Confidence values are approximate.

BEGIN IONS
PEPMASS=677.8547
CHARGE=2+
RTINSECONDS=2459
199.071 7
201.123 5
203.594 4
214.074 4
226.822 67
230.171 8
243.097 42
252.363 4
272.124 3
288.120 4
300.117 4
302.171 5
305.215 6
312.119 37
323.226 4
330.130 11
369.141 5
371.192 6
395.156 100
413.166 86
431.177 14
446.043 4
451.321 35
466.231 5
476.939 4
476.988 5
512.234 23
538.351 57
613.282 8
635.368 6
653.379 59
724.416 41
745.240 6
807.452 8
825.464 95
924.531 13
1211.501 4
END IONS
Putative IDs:
#1 [Acetyl]-AESTVTADSK[TMTpro], probability 0.99
PTMs: acetylation on the N-terminus and a TMTpro tag on K10; Precursor mass error: +0.0 ppm; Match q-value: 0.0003; Precursor neutral mass: 1353.695 Da; Stretches of unproven order: A1-E2
Peak assignments: int(TV) 201.123, b2 243.097, int(TAD) 288.120, int(TVT) 302.171, intact tag 305.215, b3-H2O 312.119, b3 330.130, b4-H2O 413.166, b4 431.177, y1 451.321, b5-H2O 512.234, y2 538.351, b6-H2O 613.282, y3-H2O 635.368, y3 653.379, y4 724.416, y5-H2O 807.452, y5 825.464, y6 924.531

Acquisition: Cleaved with trypsin. MS used: Orbitrap Fusion Lumos.